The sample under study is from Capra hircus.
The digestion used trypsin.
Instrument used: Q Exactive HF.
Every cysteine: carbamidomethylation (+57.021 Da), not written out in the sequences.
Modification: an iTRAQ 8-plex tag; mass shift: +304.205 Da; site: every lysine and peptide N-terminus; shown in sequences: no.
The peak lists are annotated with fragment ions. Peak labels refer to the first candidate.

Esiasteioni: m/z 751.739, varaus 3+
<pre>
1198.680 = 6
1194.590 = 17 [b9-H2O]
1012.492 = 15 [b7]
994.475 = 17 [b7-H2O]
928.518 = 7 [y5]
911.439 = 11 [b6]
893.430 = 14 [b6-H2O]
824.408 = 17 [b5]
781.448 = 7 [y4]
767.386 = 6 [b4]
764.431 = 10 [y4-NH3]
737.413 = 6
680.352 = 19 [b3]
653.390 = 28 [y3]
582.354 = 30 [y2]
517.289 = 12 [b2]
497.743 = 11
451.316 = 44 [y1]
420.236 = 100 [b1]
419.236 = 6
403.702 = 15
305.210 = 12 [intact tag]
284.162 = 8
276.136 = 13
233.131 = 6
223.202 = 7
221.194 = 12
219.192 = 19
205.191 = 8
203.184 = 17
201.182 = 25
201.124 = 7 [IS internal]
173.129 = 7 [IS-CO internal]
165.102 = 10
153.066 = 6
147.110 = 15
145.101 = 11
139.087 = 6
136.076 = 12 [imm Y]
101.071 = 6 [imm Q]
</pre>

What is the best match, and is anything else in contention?
DPYSGSTISLFQAMK
Assignment confidence: 0.99

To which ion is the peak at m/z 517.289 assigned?
Peak m/z 517.289 -> b2: the first 2 residues (DP), charge 1+.

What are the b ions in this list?
b1, b2, b3, b4, b5, b6 and b7.

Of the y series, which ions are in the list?
y1, y2, y3, y4 and y5.